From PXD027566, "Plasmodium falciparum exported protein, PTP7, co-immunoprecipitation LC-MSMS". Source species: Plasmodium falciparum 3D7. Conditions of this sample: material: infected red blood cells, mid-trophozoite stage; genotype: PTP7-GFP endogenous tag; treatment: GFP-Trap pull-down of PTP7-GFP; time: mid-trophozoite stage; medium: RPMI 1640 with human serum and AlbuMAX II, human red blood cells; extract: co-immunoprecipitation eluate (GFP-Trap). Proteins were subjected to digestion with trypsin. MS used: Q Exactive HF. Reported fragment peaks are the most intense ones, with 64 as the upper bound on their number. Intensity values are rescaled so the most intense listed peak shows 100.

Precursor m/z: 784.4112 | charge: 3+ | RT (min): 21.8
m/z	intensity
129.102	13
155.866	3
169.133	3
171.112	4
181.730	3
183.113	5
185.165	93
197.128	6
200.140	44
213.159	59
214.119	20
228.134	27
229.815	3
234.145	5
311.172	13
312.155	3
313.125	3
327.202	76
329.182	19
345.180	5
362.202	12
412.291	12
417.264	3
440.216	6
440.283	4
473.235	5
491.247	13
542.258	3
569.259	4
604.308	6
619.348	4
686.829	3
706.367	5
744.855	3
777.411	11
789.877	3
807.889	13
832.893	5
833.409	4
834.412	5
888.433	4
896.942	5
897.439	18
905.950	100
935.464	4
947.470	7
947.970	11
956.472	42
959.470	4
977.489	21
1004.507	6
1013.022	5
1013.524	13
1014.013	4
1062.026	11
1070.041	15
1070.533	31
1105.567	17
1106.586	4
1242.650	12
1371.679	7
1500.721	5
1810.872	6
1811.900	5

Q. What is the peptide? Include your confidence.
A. IVNITPVNEEHKAEASKEQSK (secure, 99%)

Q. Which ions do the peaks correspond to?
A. y2+ at 234.145, y3+ at 362.202, y4+ at 491.247, y5+ at 619.348, y6+ at 706.367, y7+ at 777.411, y9+ at 977.489, y10+ at 1105.567, y11+ at 1242.650, y12+ at 1371.679, y13+ at 1500.721, y14++ at 807.889, y16+ at 1810.872, y16++ at 905.950, y17++ at 956.472, y18++ at 1013.022, y19++ at 1070.041, b2+ at 213.159, b3+ at 327.202, b4+ at 440.283, y1-H2O+ at 129.102, y3-NH3+ at 345.180, y4-H2O+ at 473.235, y8-H2O+ at 888.433, y9-H2O+ at 959.470, y16-H2O++ at 896.942, y16-NH3++ at 897.439, y17-H2O++ at 947.470, y17-NH3++ at 947.970, y18-NH3++ at 1004.507, a2+ at 185.165, a4+ at 412.291, int. PV-CO at 169.133, int. PV at 197.128, int. KA at 200.140, int. VN at 214.119, int. NI at 228.134, int. PVN at 311.172, int. NIT at 329.182, int. PVNE at 440.216, int. PVNEE at 569.259, y19++ 13C at 1070.533

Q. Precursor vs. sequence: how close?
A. We calculate m/z 784.4116, so the error is -0.5 ppm.

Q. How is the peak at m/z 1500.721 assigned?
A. The peak at m/z 1500.721 comes from y13+, that is, the last 13 residues (EEHKAEASKEQSK), charge 1+.

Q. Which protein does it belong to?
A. Membrane associated histidine-rich protein 2 (PF3D7_1353200, Q8IDG8), residues 104 to 124.

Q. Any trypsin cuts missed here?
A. 2 missed, following K12 and K17.